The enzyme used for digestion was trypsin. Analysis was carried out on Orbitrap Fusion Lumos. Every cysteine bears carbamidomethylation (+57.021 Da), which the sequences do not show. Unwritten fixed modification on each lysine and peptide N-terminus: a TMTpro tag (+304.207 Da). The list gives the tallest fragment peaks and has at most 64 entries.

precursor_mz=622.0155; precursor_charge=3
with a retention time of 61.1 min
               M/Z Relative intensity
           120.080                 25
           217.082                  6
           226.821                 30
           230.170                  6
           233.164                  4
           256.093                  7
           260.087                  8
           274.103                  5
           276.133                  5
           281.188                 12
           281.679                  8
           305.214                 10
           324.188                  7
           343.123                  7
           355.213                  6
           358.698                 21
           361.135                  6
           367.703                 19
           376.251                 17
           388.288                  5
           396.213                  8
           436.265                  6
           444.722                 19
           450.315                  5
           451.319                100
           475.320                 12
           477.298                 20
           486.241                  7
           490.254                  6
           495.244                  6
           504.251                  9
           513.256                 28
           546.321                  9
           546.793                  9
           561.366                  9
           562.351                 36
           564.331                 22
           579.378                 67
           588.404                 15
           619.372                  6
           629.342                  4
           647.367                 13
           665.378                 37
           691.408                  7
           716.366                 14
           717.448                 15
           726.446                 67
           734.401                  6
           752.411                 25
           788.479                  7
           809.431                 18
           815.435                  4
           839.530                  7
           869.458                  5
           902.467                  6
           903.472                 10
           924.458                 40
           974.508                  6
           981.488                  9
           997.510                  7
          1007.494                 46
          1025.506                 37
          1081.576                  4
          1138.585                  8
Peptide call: ATSTSGDTLFQK (99%)
Formula: C69[13C]14H136N16[15N]4O27
Precursor error: +0.6 ppm
Explained intensity: 67%
Bonds covered: 11 of 11
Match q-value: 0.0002
Order not shown by the fragments: none
Annotation:
- y(1), 451.319
- y(2), 579.378
- y(3), 726.446
- y(4), 839.530
- b(1), 376.251
- b(2), 477.298
- b(3), 564.331
- b(4), 665.378
- b(5), 752.411
- b(6), 809.431
- b(7), 924.458
- b(8), 1025.506
- b(9), 1138.585
- y(2)-H2O, 561.366
- y(2)-NH3, 562.351
- y(2)-NH3²⁺, 281.679
- y(3)-NH3²⁺, 355.213
- b(3)-H2O, 546.321
- b(4)-H2O, 647.367
- b(5)-H2O, 734.401
- b(8)-H2O, 1007.494
- a(8), 997.510
- int. DT, 217.082
- int. GDT-H2O, 256.093
- int. SGD, 260.087
- int. GDT, 274.103
- int. FQ, 276.133
- int. TSGD, 361.135
- immonium F, 120.080
- tag ion, 305.214